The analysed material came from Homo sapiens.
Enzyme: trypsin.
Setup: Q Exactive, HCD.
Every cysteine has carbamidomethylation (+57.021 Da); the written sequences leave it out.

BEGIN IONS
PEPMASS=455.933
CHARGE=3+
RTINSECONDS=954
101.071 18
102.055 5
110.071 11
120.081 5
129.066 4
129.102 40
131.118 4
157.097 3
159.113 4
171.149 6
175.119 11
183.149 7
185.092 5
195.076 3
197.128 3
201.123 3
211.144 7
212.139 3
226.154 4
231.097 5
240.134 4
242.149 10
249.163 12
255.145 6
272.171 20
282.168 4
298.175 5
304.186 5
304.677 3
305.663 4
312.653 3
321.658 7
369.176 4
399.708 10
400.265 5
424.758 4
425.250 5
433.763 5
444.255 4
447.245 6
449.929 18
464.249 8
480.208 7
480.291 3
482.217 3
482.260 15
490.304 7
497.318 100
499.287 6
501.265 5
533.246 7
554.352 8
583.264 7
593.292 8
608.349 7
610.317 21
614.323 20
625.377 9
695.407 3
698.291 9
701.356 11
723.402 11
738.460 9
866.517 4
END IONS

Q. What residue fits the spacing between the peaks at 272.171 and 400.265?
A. The difference is 128.094, which corresponds to lysine (K), residue mass 128.095.

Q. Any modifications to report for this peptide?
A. No, none to report.

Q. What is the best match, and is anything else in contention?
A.
- EEKLQLQPKPR (prob. 99%)

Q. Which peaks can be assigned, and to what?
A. 101.071 is Q immonium | 102.055 is a1+ | 175.119 is y1+ | 185.092 is b3-H2O++ | 226.154 is int(PK) | 231.097 is a2+ | 242.149 is int(LQ) | 249.163 is y4++ | 255.145 is y2-NH3+ | 272.171 is y2+ | 304.677 is y5-NH3++ | 305.663 is b5-H2O++ | 369.176 is b3-H2O+ | 400.265 is y3+ | 425.250 is y7-NH3++ | 433.763 is y7++ | 449.929 is precursor-H2O+++ | 480.291 is y4-NH3+ | 482.260 is b4-H2O+ | 490.304 is y8++ | 497.318 is y4+ | 499.287 is int(EKLQ) | 554.352 is y9++ | 608.349 is y5-NH3+ | 610.317 is b5-H2O+ | 625.377 is y5+ | 723.402 is b6-H2O+ | 738.460 is y6+ | 866.517 is y7+

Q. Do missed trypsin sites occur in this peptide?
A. Yes, 1: after K3.

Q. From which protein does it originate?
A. Hydroxysteroid dehydrogenase-like protein 2 (HSDL2, Q6YN16), residues 296 to 306.

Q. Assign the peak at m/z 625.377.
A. The ion at m/z 625.377 is y5+, corresponding to the last 5 residues (QPKPR), charge 1+.

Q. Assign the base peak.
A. The signal at m/z 497.318 is annotated y4+: the last 4 residues (PKPR), charge 1+.